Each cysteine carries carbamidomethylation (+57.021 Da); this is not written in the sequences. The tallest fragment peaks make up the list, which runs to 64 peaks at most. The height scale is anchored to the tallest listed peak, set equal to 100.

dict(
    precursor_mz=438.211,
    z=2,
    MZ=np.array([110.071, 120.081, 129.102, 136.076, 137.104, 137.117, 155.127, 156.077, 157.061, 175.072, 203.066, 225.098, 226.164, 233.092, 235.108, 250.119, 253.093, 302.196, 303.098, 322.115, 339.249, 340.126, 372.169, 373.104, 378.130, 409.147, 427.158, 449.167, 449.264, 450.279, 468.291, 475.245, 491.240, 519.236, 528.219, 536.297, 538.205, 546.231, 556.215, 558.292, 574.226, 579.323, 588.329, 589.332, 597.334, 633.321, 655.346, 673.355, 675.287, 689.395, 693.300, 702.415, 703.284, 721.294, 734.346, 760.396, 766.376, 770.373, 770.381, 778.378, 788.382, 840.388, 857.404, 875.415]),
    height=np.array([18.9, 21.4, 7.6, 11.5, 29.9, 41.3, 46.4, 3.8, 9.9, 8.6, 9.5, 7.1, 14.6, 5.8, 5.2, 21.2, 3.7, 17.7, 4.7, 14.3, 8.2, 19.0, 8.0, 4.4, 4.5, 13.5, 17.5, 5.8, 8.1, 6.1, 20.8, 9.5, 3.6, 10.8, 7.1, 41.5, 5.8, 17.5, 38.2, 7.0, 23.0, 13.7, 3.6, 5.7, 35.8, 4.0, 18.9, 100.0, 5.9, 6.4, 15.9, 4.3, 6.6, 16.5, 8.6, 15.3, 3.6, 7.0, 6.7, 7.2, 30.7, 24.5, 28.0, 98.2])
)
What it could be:
1. SDHSFFK[Label:13C(6)15N(2)] (almost certain)
Elemental formula: C34[13C]6H54N8[15N]2O12 | Explained intensity: 65% | Bond coverage: 6 of 6 | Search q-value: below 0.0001 | Measured neutral mass: 874.407 Da
What each peak is: 110.071 is Imm-H, 120.081 is Imm-F, 137.117 is y1-H2O+, 155.127 is y1+, 175.072 is a2+, 203.066 is b2+, 225.098 is internal HS, 235.108 is internal SF, 253.093 is internal DH, 302.196 is y2+, 322.115 is b3-H2O+, 340.126 is b3+, 372.169 is internal HSF, 409.147 is b4-H2O+, 427.158 is b4+, 449.264 is y3+, 519.236 is internal HSFF, 536.297 is y4+, 546.231 is a5+, 556.215 is b5-H2O+, 574.226 is b5+, 655.346 is y5-H2O+, 673.355 is y5+, 693.300 is a6+, 703.284 is b6-H2O+, 721.294 is b6+, 770.373 is y6-H2O+, 788.382 is y6+, 875.415 is precursor+

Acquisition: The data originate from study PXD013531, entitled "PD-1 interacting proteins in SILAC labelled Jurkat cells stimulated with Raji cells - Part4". Sample organism: Homo sapiens. Sample conditions: strain: Jurkat T cells with heavy-labelled Raji B cells; material: PD-1-OST affinity-purified complexes from cell lysate; extract: Strep-Tactin affinity purification. Protease for the digest: trypsin. For these measurements the instrument was Orbitrap Fusion Lumos. The peak lists were processed by MaxQuant, which moves fragments of known charge to their 1+ m/z.